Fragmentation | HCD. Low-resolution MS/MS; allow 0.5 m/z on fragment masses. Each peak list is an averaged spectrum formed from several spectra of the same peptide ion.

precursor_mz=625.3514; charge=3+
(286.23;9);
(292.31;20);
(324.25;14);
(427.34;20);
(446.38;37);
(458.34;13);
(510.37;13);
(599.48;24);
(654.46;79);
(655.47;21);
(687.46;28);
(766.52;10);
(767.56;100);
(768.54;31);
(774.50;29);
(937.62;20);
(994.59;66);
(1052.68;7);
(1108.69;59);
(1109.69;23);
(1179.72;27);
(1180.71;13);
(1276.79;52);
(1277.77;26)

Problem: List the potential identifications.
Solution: HFSLLPAGGGGILAHTVAR, probability 0.99

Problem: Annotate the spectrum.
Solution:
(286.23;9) [none];
(292.31;20) [y5++];
(324.25;14) [none];
(427.34;20) [none];
(446.38;37) [y4];
(458.34;13) [y15-H2O+++ or y15-NH3+++];
(510.37;13) [none];
(599.48;24) [none];
(654.46;79) [y6];
(655.47;21) [y6 M+1];
(687.46;28) [none];
(766.52;10) [b7];
(767.56;100) [y7];
(768.54;31) [y7 M+1];
(774.50;29) [none];
(937.62;20) [y9 or b10];
(994.59;66) [b11 or y10];
(1052.68;7) [none];
(1108.69;59) [y12];
(1109.69;23) [y12 M+1];
(1179.72;27) [y13];
(1180.71;13) [y13 M+1];
(1276.79;52) [y14];
(1277.77;26) [y14 M+1]

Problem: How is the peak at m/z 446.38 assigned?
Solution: Ion: y4. m/z: 446.38. Corresponds to the last 4 residues (TVAR), charge 1+.